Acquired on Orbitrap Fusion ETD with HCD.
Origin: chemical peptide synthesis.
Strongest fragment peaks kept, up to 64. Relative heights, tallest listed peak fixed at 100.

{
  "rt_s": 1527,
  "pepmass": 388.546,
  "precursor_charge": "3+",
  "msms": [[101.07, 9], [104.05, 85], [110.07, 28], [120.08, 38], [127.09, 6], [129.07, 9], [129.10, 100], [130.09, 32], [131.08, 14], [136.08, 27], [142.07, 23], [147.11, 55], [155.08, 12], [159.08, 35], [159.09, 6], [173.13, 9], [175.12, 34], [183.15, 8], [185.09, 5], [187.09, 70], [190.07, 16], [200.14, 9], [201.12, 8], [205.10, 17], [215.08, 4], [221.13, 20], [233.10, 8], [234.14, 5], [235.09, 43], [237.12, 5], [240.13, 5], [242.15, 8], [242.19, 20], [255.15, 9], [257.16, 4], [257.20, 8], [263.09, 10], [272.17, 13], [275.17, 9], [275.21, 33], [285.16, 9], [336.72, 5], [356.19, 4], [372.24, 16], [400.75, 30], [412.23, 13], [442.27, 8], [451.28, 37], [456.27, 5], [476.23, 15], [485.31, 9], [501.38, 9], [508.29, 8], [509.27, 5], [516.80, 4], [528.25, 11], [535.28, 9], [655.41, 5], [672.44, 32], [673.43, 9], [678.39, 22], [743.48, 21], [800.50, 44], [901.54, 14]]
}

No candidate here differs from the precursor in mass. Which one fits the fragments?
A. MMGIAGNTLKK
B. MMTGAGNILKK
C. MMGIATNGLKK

MMTGAGNILKK, choice B. The b and y ions that match come to 7 for A, 13 for B and 7 for C.

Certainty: 99%
Fragment assignments: 129.10 y1-H2O | 104.05 imm M | 147.11 y1 | 800.50 y8 | 235.09 a2 | 451.28 y9^2+ | 159.08 TG internal | 275.21 y2 | 130.09 y1-NH3 | 672.44 y6 | 400.75 y8^2+ | 743.48 y7 | 242.19 LK internal | 205.10 MT-CO internal | 372.24 y7^2+ | 131.08 TG-CO internal | 901.54 y9 | 263.09 b2 | 101.07 GA-CO internal | 501.38 y4 | 129.07 GA internal | 673.43 y6 isotope | 285.16 GNI internal | 233.10 MT internal | 508.29 y10-NH3^2+ | 257.20 y2-H2O | 442.27 y9-H2O^2+ | 336.72 y6^2+ | 655.41 y6-NH3 | 356.19 AGNI internal | 215.08 MT-H2O internal | 516.80 y10^2+